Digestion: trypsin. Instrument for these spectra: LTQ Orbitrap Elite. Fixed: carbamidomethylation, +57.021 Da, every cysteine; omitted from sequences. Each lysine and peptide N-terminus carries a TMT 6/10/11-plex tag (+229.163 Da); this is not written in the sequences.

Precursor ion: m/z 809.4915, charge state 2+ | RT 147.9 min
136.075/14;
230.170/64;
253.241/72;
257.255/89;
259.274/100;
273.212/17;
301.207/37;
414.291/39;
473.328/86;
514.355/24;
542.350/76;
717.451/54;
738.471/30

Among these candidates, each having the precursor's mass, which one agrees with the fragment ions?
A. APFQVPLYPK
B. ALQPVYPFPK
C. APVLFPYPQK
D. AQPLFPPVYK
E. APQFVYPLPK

Answer B: ALQPVYPFPK. The b and y ions that match come to 2 for A, 6 for B, 1 for C, 1 for D and 2 for E.

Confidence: 0.99
Assigned peaks: 473.328: y2; 717.451: y4; 301.207: b1; 414.291: b2; 542.350: b3; 738.471: b5; 273.212: a1; 514.355: a3; 136.075: immonium Y; 230.170: tag ion